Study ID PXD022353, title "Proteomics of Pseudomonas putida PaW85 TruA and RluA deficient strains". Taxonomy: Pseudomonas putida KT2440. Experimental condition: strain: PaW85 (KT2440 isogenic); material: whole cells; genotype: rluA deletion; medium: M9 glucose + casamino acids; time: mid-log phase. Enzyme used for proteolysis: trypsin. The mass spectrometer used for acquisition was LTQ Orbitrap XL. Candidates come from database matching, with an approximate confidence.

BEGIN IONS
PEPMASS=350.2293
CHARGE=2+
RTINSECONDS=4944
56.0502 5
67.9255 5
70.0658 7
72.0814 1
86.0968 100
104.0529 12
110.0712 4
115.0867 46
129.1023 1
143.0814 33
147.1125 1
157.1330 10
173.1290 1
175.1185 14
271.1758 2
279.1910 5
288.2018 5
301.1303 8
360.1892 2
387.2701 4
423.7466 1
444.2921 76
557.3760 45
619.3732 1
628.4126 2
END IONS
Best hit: AALGVLR - possible, 50% / AAIGVLR - possible, 50%
Neutral mass: 698.444 Da
Fragment annotation (top candidate):
175.1185	y1
288.2018	y2
387.2701	y3
444.2921	y4
557.3760	y5
279.1910	y5^2+
628.4126	y6
143.0814	b2
271.1758	y2-NH3
115.0867	a2
72.0814	immonium V
86.0968	immonium L/I